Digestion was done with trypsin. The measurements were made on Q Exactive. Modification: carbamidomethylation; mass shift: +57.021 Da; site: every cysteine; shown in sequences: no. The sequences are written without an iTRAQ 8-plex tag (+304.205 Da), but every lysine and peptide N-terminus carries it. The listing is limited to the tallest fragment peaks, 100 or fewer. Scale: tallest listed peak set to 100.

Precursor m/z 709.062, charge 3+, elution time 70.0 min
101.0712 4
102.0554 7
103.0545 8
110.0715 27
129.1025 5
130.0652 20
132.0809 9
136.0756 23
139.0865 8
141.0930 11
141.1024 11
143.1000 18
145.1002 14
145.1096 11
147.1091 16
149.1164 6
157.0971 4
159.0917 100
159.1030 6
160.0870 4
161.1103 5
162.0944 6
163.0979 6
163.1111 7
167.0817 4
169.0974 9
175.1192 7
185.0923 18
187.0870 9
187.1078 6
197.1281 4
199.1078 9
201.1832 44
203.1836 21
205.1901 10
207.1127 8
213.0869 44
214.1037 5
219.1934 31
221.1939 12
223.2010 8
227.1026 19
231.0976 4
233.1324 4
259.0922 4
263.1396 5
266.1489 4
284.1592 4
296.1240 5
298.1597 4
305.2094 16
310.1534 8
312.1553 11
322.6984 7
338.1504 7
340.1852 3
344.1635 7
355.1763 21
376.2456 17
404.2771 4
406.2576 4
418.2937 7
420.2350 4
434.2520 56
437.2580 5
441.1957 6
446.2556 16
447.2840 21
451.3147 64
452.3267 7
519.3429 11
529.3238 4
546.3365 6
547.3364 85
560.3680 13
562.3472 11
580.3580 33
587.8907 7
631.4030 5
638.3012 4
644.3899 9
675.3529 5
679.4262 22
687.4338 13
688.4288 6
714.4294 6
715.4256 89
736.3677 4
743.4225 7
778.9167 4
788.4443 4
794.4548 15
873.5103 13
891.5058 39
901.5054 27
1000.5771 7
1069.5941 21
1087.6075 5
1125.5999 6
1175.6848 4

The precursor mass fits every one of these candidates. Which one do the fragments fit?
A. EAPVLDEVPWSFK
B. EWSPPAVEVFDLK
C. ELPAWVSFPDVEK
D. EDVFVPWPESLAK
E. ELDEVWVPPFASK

It's C: ELPAWVSFPDVEK.

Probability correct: 99%
Peak labels: 102.0554 -> Imm-E | 141.1024 -> int. PA-CO | 159.0917 -> Imm-W | 169.0974 -> int. PA | 185.0923 -> int. PD-CO | 187.1078 -> int. VS | 213.0869 -> int. PD | 305.2094 -> tag ion | 312.1553 -> int. PDV | 355.1763 -> int. PAW | 406.2576 -> a1 | 434.2520 -> b1 | 441.1957 -> int. PDVE | 446.2556 -> y5 2+ | 451.3147 -> y1 | 519.3429 -> a2 | 529.3238 -> b2-H2O | 547.3364 -> b2 | 562.3472 -> y2-H2O | 580.3580 -> y2 | 644.3899 -> b3 | 679.4262 -> y3 | 687.4338 -> a4 | 715.4256 -> b4 | 794.4548 -> y4 | 873.5103 -> a5 | 891.5058 -> y5 | 901.5054 -> b5 | 1000.5771 -> b6 | 1069.5941 -> b7-H2O | 1087.6075 -> b7 | 1125.5999 -> y7